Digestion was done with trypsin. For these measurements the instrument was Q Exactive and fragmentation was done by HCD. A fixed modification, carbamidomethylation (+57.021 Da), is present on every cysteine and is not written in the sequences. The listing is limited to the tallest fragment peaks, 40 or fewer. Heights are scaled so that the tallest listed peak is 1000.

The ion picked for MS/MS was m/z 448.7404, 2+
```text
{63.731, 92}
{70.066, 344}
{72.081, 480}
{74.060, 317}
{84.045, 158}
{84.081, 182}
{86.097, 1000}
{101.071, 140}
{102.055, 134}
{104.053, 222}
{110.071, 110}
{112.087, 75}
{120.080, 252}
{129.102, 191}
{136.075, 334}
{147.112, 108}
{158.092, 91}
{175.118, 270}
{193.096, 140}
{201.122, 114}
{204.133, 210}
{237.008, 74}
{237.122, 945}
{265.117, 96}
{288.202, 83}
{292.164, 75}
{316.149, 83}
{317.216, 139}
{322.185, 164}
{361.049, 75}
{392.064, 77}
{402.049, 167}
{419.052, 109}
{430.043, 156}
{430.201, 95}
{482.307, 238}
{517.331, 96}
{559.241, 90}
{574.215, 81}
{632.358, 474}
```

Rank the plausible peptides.
1. TYDSILGK - confident

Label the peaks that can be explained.
- 74.060: a1+
- 84.081: K-NH3 immonium
- 86.097: L/I immonium
- 129.102: y1-H2O+
- 136.075: Y immonium
- 147.112: y1+
- 201.122: internal-SI
- 204.133: y2+
- 237.122: a2+
- 265.117: b2+
- 316.149: internal-DSI
- 317.216: y3+
- 517.331: y5+
- 632.358: y6+

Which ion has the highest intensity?
The ion observed at m/z 86.097 is L/I immonium. It represents the immonium ion of leucine or isoleucine.

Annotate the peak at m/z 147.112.
m/z 147.112: y1+, the last residue (K), charge 1+.

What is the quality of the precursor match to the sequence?
The calculated m/z comes out at 448.7398, for an error of +1.3 ppm.

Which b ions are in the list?
b2.